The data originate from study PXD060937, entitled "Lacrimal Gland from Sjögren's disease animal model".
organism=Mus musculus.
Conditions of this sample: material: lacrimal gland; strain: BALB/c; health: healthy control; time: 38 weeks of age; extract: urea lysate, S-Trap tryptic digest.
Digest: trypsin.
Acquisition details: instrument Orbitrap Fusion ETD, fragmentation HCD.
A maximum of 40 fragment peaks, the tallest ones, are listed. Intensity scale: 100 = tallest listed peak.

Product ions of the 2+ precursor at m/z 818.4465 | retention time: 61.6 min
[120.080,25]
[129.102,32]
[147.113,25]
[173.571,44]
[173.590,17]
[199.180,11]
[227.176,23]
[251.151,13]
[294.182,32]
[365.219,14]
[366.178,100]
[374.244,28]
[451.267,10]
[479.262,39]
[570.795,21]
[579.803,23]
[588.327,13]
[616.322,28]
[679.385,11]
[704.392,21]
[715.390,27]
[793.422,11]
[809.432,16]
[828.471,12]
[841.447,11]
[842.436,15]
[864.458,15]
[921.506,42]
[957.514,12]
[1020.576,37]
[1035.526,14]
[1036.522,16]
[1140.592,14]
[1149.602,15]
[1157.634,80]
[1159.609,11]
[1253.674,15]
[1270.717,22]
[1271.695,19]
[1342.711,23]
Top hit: VEHIHVLENSLAFK
Estimated probability: 99%
Calculated mass: 1634.8780 Da
Precursor mass error: +0.2 ppm
Explained intensity: 72%
Bond coverage: 11 of 13
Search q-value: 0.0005
From protein: Major urinary protein 4 (Mup4, P11590)
Residues whose order the peaks leave open: V1-E2, N9-S10
Fragment assignments: b3 366.178 | y10 1157.634 | y8 921.506 | b4 479.262 | y9 1020.576 | y2 294.182 | y1-H2O 129.102 | b5 616.322 | b6 715.390 | imm. F 120.080 | y1 147.113 | b10++ 579.803 | b12 1342.711 | y11 1270.717 | y12++ 704.392 | b10-H2O++ 570.795 | b11-H2O 1253.674 | y3 365.219 | b10-H2O 1140.592 | internal HI 251.151 | a5 588.327 | b8 957.514 | b7 828.471 | y6 679.385 | a4 451.267